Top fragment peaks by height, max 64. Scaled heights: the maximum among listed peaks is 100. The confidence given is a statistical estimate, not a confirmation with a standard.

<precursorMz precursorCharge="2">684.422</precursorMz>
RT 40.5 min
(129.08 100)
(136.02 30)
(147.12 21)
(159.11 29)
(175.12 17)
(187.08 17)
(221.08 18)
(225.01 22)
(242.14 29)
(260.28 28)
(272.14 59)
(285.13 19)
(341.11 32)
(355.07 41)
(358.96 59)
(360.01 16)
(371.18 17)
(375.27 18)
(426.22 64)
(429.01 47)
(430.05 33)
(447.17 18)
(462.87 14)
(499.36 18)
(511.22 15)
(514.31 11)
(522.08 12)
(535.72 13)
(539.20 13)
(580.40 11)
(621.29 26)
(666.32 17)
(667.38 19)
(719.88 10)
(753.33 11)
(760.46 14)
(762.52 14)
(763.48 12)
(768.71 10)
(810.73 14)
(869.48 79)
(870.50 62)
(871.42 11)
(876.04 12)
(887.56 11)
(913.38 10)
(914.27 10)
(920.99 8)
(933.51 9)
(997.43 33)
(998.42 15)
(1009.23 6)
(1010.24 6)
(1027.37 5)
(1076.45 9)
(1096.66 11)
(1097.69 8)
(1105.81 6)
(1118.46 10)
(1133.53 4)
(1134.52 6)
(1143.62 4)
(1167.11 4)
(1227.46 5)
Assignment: SALVKPITINVGR (confidence 0.98)
Modified residues: none | Elemental formula: C61H110N18O17 | Matched intensity: 24% | Backbone bonds with an ion: 6 of 12 | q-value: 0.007 | Protein match: Probable ATP-dependent RNA helicase DDX41 (ddx41.L, A0A974DC82) | Protein positions: 380-392 | Observed mass: 1366.829 Da
Identified fragments: y1 = 175.12, y8 = 869.48, y9 = 997.43, y10 = 1096.66, b2 = 159.11, b3 = 272.14, b4 = 371.18, b5 = 499.36, b7 2+ = 355.07, y9 iso1 = 998.42, y10 iso1 = 1097.69

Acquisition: Species: Xenopus laevis. Streptavidin beads carrying biotinylated H3.3 tail peptides incubated with interphase or mitotic egg extracts, washed, on-bead trypsin/LysC digestion, C18 StageTip desalting; RSLCnano nanoLC coupled to an Orbitrap Fusion Tribrid; Sequest HF search (Proteome Discoverer). Experimental condition: material: egg extract; extract: biotinylated H3.3 N-terminal tail peptide pull-down, streptavidin beads. Digest: trypsin. The data were collected using HCD fragmentation. Fragment m/z values are accurate only to about 0.5.